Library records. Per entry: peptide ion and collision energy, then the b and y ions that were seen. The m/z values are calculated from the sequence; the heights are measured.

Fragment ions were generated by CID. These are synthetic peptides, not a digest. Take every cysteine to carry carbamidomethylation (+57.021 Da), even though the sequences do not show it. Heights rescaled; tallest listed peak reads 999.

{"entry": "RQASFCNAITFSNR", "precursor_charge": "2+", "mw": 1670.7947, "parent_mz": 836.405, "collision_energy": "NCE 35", "peakList": [[285.17, 14, "b2"], [289.16, 33, "y2"], [356.20, 22, "b3"], [376.19, 50, "y3"], [443.24, 44, "b4"], [468.21, 35, "b8^2"], [523.26, 78, "y4"], [575.28, 39, "b10^2"], [590.30, 107, "b5"], [615.29, 52, "y10^2"], [624.31, 156, "y5"], [692.33, 10, "b12^2"], [694.32, 13, "y12^2"], [737.39, 152, "y6"], [749.35, 73, "b13^2"], [750.34, 85, "b6"], [758.35, 57, "y13^2"], [808.43, 999, "y7"], [864.38, 86, "b7"], [922.47, 77, "y8"], [935.42, 224, "b8"], [1048.50, 483, "b9"], [1082.50, 96, "y9"], [1149.55, 182, "b10"], [1229.57, 61, "y10"], [1296.62, 153, "b11"], [1316.61, 112, "y11"], [1383.65, 94, "b12"], [1387.64, 219, "y12"], [1497.69, 261, "b13"], [1515.70, 285, "y13"]]}

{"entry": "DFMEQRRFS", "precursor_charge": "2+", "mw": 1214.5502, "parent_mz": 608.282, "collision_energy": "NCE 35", "peakList": [[253.12, 22, "y2"], [263.10, 15, "b2"], [283.16, 14, "y4^2"], [347.19, 35, "y5^2"], [394.14, 25, "b3"], [404.18, 13, "b6^2"], [409.22, 30, "y3"], [477.23, 55, "y7^2"], [482.23, 66, "b7^2"], [523.19, 64, "b4"], [550.77, 999, "y8^2"], [555.76, 896, "b8^2"], [565.32, 119, "y4"], [651.24, 11, "b5"], [693.38, 13, "y5"], [807.35, 8, "b6"], [822.42, 6, "y6"], [953.46, 10, "y7"], [963.45, 23, "b7"], [1100.53, 4, "y8"], [1110.51, 9, "b8"]]}

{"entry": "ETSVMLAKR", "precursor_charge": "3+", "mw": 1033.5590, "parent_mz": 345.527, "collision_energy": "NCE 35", "peakList": [[152.11, 2, "y2^2"], [175.12, 54, "y1"], [187.63, 30, "y3^2"], [231.10, 4, "b2"], [244.17, 236, "y4^2"], [303.21, 6, "y2"], [309.69, 999, "y5^2"], [318.13, 3, "b3"], [359.23, 116, "y6^2"], [374.25, 4, "y3"], [402.74, 479, "y7^2"], [417.20, 6, "b4"], [430.73, 5, "b8^2"], [453.27, 10, "y8^2"], [487.34, 3, "y4"], [548.24, 1, "b5"], [618.38, 2, "y5"], [717.44, 1, "y6"], [732.36, 1, "b7"], [804.48, 1, "y7"]]}

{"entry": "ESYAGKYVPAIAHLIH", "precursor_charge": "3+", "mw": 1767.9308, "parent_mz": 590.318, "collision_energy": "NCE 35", "peakList": [[217.08, 11, "b2"], [260.16, 58, "y4^2"], [269.16, 62, "y2"], [295.67, 80, "y5^2"], [352.22, 108, "y6^2"], [380.15, 18, "b3"], [382.24, 72, "y3"], [387.73, 26, "y7^2"], [400.18, 7, "b7^2"], [436.26, 999, "y8^2"], [449.72, 27, "b8^2"], [451.18, 17, "b4"], [485.80, 38, "y9^2"], [498.25, 41, "b9^2"], [508.20, 13, "b5"], [519.30, 383, "y4"], [533.76, 53, "b10^2"], [567.33, 72, "y10^2"], [590.31, 10, "b11^2"], [590.34, 10, "y5"], [625.82, 22, "b12^2"], [631.37, 31, "y11^2"], [636.30, 28, "b6"], [659.89, 225, "y12^2"], [694.35, 80, "b13^2"], [695.40, 164, "y13^2"], [703.42, 157, "y6"], [750.90, 174, "b14^2"], [774.46, 107, "y7"], [776.94, 214, "y14^2"], [799.36, 170, "b7"], [807.44, 332, "b15^2"], [820.45, 29, "y15^2"], [871.51, 409, "y8"], [898.43, 226, "b8"], [970.58, 14, "y9"], [995.48, 2, "b9"], [1066.52, 69, "b10"], [1133.65, 13, "y10"], [1179.60, 14, "b11"], [1250.64, 14, "b12"], [1318.76, 1, "y12"], [1387.70, 1, "b13"]]}

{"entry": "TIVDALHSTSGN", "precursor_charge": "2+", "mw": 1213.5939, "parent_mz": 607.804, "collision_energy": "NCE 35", "peakList": [[190.08, 64, "y2"], [215.14, 318, "b2"], [277.11, 191, "y3"], [314.21, 119, "b3"], [358.17, 5, "y7^2"], [378.16, 32, "y4"], [419.23, 6, "b8^2"], [429.23, 66, "b4"], [451.20, 12, "y9^2"], [465.19, 117, "y5"], [469.75, 22, "b9^2"], [500.74, 408, "y10^2"], [513.27, 46, "b10^2"], [541.78, 55, "b11^2"], [557.28, 25, "y11^2"], [602.25, 93, "y6"], [613.36, 11, "b6"], [715.34, 189, "y7"], [750.41, 136, "b7"], [786.37, 126, "y8"], [837.45, 61, "b8"], [901.40, 434, "y9"], [938.49, 518, "b9"], [1000.47, 999, "y10"], [1025.53, 334, "b10"], [1082.55, 264, "b11"]]}

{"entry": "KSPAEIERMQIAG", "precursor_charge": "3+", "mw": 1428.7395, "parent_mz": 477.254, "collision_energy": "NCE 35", "peakList": [[147.08, 22, "y2"], [157.10, 3, "b3^2"], [216.13, 1, "b2"], [257.14, 1, "b5^2"], [260.16, 29, "y3"], [313.19, 2, "b3"], [338.18, 2, "y6^2"], [378.20, 8, "b7^2"], [384.22, 6, "b4"], [388.22, 11, "y4"], [456.25, 15, "b8^2"], [459.25, 23, "y8^2"], [513.27, 9, "b5"], [519.26, 4, "y5"], [521.77, 25, "b9^2"], [559.29, 2, "y10^2"], [585.80, 279, "b10^2"], [607.81, 3, "y11^2"], [626.35, 4, "b6"], [642.34, 999, "b11^2"], [651.33, 27, "y12^2"], [675.36, 4, "y6"], [677.86, 213, "b12^2"], [755.39, 2, "b7"], [804.40, 4, "y7"]]}

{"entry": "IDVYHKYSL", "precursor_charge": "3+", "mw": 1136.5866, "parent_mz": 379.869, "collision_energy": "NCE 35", "peakList": [[110.07, 1, "Imm-H"], [132.10, 18, "y1"], [219.13, 5, "y2"], [229.12, 31, "b2"], [314.66, 15, "b5^2"], [324.18, 9, "y5^2"], [328.19, 4, "b3"], [382.20, 1, "y3"], [405.71, 37, "y6^2"], [455.25, 172, "y7^2"], [460.24, 3, "b7^2"], [491.25, 1, "b4"], [503.75, 32, "b8^2"], [510.29, 11, "y4"], [512.76, 999, "y8^2"], [628.31, 20, "b5"], [647.35, 12, "y5"], [756.40, 1, "b6"], [810.41, 6, "y6"], [919.47, 1, "b7"]]}

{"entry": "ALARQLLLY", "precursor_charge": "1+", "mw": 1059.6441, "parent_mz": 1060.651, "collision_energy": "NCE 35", "peakList": [[408.25, 14, "y3"], [412.27, 238, "b4"], [521.33, 6, "y4"], [540.33, 101, "b5"], [649.39, 1, "y5"], [653.41, 118, "b6"], [766.49, 379, "b7"], [805.49, 90, "y6"], [876.53, 76, "y7"], [879.58, 999, "b8"], [989.61, 22, "y8"]]}

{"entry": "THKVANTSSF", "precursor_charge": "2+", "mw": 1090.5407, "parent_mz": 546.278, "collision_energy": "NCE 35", "peakList": [[166.09, 39, "y1"], [239.11, 336, "b2"], [253.12, 179, "y2"], [269.16, 4, "b5^2"], [326.18, 12, "b6^2"], [340.15, 34, "y3"], [367.21, 101, "b3"], [376.71, 21, "b7^2"], [420.22, 98, "b8^2"], [427.22, 9, "y8^2"], [441.20, 224, "y4"], [463.74, 303, "b9^2"], [466.28, 139, "b4"], [495.75, 290, "y9^2"], [537.31, 999, "b5"], [555.24, 45, "y5"], [626.28, 46, "y6"], [651.36, 155, "b6"], [725.35, 109, "y7"], [752.40, 125, "b7"], [839.44, 118, "b8"], [853.44, 503, "y8"], [926.47, 30, "b9"], [990.50, 2, "y9"]]}

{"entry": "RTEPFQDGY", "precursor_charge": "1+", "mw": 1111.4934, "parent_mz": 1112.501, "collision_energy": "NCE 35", "peakList": [[387.20, 69, "b3"], [482.19, 2, "y4"], [484.25, 2, "b4"], [629.26, 3, "y5"], [631.32, 20, "b5"], [726.31, 33, "y6"], [759.38, 48, "b6"], [855.35, 4, "y7"], [874.41, 999, "b7"], [931.43, 23, "b8"], [956.40, 8, "y8"]]}

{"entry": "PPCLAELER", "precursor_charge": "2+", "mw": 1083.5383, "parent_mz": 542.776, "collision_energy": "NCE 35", "peakList": [[175.12, 42, "y1"], [195.11, 12, "b2"], [304.16, 15, "y2"], [309.17, 2, "y5^2"], [355.14, 44, "b3"], [417.25, 108, "y3"], [445.72, 54, "y7^2"], [468.23, 34, "b4"], [494.25, 999, "y8^2"], [539.26, 1, "b5"], [546.29, 19, "y4"], [617.33, 197, "y5"], [668.31, 71, "b6"], [730.41, 166, "y6"], [781.39, 24, "b7"], [890.44, 149, "y7"], [910.43, 85, "b8"], [987.49, 147, "y8"]]}

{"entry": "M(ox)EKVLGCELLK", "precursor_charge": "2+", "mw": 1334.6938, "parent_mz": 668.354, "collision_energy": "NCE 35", "peakList": [[260.20, 96, "y2"], [277.09, 114, "b2"], [309.17, 2, "b5^2"], [331.68, 6, "y5^2"], [360.19, 4, "y6^2"], [373.28, 98, "y3"], [405.18, 130, "b3"], [416.73, 7, "y7^2"], [466.27, 48, "y8^2"], [482.22, 176, "b8^2"], [502.32, 60, "y4"], [504.25, 381, "b4"], [530.32, 408, "y9^2"], [538.76, 123, "b9^2"], [594.84, 69, "y10^2"], [595.30, 200, "b10^2"], [617.33, 287, "b5"], [662.35, 49, "y5"], [674.35, 26, "b6"], [719.38, 764, "y6"], [832.46, 999, "y7"], [834.38, 185, "b7"], [931.53, 672, "y8"], [963.43, 158, "b8"], [1059.62, 195, "y9"], [1076.51, 175, "b9"], [1188.67, 24, "y10"], [1189.60, 236, "b10"]]}